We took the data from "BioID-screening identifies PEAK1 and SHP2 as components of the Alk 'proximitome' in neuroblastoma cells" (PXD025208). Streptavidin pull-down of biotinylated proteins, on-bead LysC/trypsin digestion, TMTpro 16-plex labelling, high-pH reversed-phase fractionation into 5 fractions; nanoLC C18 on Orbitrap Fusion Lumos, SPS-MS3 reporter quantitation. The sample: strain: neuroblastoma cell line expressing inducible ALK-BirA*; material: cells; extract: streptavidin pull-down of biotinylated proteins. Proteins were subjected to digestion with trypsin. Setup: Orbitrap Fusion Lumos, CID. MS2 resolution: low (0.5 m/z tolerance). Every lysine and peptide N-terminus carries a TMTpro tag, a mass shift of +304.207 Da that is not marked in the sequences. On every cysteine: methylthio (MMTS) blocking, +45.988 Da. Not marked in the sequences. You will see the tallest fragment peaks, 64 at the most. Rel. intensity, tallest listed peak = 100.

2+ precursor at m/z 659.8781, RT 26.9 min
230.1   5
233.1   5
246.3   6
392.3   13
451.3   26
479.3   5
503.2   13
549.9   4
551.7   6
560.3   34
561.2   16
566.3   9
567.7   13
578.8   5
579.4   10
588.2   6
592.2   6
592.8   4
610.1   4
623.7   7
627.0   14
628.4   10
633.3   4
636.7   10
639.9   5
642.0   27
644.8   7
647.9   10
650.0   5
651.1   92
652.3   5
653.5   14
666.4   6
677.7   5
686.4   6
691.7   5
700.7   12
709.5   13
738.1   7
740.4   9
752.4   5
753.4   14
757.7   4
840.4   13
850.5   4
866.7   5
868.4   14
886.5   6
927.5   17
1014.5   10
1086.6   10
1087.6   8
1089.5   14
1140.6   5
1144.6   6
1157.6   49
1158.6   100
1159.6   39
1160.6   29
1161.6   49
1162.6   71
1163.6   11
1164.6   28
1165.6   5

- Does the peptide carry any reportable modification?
  None to report.

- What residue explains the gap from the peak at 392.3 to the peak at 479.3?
  Spacing 87.0 -> serine (S), residue mass 87.0.

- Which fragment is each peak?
  579.4: y2 +QK
666.4: y3 +S
753.4: y4 +S
840.4: y5 +S
927.5: y6 +S
392.3: b1 +S
479.3: b2 +S
566.3: b3 +S
740.4: b5 +SS
868.4: b6 +Q
850.5: b6-H2O
451.3: y1 or a2
651.1: p-H2O²⁺

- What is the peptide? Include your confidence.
  SSSSSQK
How sure: confident